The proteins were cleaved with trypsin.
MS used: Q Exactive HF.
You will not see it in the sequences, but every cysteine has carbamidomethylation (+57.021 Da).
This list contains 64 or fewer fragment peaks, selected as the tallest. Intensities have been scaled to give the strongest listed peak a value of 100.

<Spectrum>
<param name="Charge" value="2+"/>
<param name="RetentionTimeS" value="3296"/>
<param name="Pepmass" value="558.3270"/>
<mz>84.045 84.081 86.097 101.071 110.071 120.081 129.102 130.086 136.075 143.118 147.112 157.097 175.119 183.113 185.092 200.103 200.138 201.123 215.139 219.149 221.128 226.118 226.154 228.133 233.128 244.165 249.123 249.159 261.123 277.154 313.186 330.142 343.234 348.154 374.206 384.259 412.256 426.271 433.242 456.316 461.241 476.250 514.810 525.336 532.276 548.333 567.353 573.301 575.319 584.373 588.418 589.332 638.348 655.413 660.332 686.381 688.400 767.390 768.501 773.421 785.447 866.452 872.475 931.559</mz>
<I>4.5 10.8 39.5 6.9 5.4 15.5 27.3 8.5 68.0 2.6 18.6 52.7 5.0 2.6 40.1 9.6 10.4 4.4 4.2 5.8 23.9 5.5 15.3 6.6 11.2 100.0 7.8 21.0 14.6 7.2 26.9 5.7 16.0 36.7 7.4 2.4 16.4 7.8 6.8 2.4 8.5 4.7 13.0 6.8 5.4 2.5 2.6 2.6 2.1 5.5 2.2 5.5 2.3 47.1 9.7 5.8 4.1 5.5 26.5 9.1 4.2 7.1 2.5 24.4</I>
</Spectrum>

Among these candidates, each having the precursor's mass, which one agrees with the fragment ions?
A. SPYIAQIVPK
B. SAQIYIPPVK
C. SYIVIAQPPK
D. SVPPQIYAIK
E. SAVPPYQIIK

Option A. Matched b and y fragment ions: 15 for A, 4 for B, 4 for C, 2 for D and 2 for E.

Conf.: 0.99
Interpreted peaks: y2+ (244.165); Imm-Y (136.075); a2+ (157.097); y6+ (655.413); b2+ (185.092); Imm-L/I (86.097); b3+ (348.154); y1-H2O+ (129.102); internal-IAQ (313.186); y7+ (768.501); y8+ (931.559); internal-YI-CO (249.159); y1+ (147.112); internal-AQIV (412.256); y3+ (343.234); y2-H2O+ (226.154); internal-PY (261.123); y9++ (514.810); internal-PY-CO (233.128); Imm-K-NH3 (84.081); b6+ (660.332); internal-AQ (200.103); b7+ (773.421); y1-NH3+ (130.086); b4+ (461.241); internal-IAQI (426.271); internal-PYI (374.206); internal-YI (277.154); Imm-Q (101.071); a4+ (433.242); b3-H2O+ (330.142); y5+ (584.373); b5+ (532.276); internal-YIAQ (476.250); Imm-Q-NH3 (84.045); internal-PYIAQ (573.301); y5-NH3+ (567.353); y4+ (456.316)